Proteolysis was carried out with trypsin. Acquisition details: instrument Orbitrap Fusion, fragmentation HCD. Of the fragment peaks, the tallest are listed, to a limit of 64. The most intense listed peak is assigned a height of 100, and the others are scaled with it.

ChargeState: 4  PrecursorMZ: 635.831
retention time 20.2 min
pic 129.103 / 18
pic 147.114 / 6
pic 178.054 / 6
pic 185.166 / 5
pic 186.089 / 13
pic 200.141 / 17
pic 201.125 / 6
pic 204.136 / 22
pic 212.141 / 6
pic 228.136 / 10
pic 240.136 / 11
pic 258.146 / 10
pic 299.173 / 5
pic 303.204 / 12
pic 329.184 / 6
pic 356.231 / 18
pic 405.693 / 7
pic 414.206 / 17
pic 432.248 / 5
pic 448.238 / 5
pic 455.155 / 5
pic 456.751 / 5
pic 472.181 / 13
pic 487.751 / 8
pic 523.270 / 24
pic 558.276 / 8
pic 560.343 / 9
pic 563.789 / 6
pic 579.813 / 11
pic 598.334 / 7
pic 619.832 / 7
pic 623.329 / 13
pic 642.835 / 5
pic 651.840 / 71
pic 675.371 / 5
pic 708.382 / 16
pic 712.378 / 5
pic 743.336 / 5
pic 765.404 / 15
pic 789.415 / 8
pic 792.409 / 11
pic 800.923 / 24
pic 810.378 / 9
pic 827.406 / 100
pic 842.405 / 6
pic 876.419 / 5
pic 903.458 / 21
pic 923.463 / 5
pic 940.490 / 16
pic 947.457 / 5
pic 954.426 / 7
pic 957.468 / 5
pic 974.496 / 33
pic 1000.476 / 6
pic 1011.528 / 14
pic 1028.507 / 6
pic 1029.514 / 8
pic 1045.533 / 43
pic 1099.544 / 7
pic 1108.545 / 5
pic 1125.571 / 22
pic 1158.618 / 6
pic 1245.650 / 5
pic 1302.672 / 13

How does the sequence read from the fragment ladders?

For precursor m/z 635.831 and charge 4+: neutral mass 2539.295 Da.

y series read C-terminus first; origin at water plus a proton (19.018):
y1 147.114: +128.096 = K
y2 204.136: +57.022 = G
y3 303.204: +99.068 = V
y4 432.248: +129.044 = E
y5 560.343: +128.095 = K
y6 675.371: +115.028 = D
y7 789.415: +114.044 = N
y8 903.458: +114.043 = N
y9 974.496: +71.038 = A
y10 1045.533: +71.037 = A
y11 1158.618: +113.085 = L/I
y12 1245.650: +87.032 = S
y13 1302.672: +57.022 = G
Beyond the last y ion, up to the whole peptide (MH+): 1237.63 = a gap of unknown composition

b ladder as read from the N-terminus, with a proton (1.007) as the base:
b ion 356.231: +355.224 = a gap of unknown composition
b ion 598.334: +242.103 = perhaps N + Q (order unknown)
b ion 712.378: +114.044 = N
b ion 827.406: +115.028 = D
b ion 940.490: +113.084 = L/I
b ion 1011.528: +71.038 = A
b ion 1125.571: +114.043 = N

Joining the ladders at b 1125.571 and y 1302.672: 113.07 = L/I

The steps fix <gap 355.224><gap 242.103>NDLANLGSLAANNDKEVGK, where a mass stands for residues that they leave open. Mass does not tell L from I, so L stands for either.

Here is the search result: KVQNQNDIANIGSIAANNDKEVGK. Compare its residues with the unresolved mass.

- KVQ: calculated 355.222, observed 355.224
- NQ: calculated 242.102, observed 242.103
Peptide mass: 2539.299 Da (calculated).

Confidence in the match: almost certain
Ions assigned: b7 (827.406); y13²⁺ (651.840); y10 (1045.533); y9 (974.496); y10²⁺ (523.270); y16²⁺ (800.923); y2 (204.136); b10 (1125.571); y8 (903.458); y1-H2O (129.103); b3 (356.231); b7²⁺ (414.206); internal VQ-CO (200.141); y14²⁺ (708.382); b8 (940.490); y15²⁺ (765.404); b9 (1011.528); y13 (1302.672); internal AN (186.089); y12²⁺ (623.329); internal NQND (472.181); y3 (303.204); internal KE-H2O (240.136); y11²⁺ (579.813); y16-NH3²⁺ (792.409); internal VQ (228.136); internal KE (258.146); b7-NH3 (810.378); y5 (560.343); y9²⁺ (487.751); y7 (789.415); b11²⁺ (619.832); b7-NH3²⁺ (405.693); b5 (598.334); y11 (1158.618); y1 (147.114); internal SI (201.125); y6-H2O²⁺ (329.184); y10-NH3 (1028.507); y12 (1245.650); b8-NH3 (923.463); b10-NH3 (1108.545); y4 (432.248); y9-NH3 (957.468); y6 (675.371); b6 (712.378); internal IAN (299.173); y13-H2O²⁺ (642.835)